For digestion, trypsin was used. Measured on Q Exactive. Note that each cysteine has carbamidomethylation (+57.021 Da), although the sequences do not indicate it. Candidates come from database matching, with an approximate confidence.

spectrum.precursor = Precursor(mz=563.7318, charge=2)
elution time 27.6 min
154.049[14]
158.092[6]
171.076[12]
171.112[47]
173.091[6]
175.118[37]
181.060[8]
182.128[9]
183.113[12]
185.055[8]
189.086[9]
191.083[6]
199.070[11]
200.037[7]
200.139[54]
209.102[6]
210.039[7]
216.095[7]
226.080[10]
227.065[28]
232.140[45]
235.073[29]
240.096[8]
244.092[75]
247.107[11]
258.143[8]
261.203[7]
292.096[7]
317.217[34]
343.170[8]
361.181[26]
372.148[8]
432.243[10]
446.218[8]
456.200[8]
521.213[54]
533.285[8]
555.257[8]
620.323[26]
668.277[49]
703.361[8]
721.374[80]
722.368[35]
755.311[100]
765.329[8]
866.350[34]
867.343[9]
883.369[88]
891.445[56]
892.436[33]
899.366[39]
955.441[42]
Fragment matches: 175.12 is y1 +R; 232.14 is y2 +G; 361.18 is y3 +E; 521.21 is y4 +C; 668.28 is y5 +F; 755.31 is y6 +S; 883.37 is y7 +Q; 244.09 is b2 +DQ; 372.15 is b3 +Q; 158.09 is y1-NH3; 343.17 is y3-H2O; 866.35 is y7-NH3; 226.08 is b2-H2O; 227.07 is b2-NH3; 216.10 is a2
Rank 1: DQQSFCEGR
Confidence: 99%
PTMs: only the fixed ones
Formula: C44H67N15O18S
Theoretical neutral mass: 1125.4509 Da
Precursor error: -1.7 ppm
Share of listed intensity explained: 45%
Bonds covered: 7 of 8
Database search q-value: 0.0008
Residues the ladder does not order: D1-Q2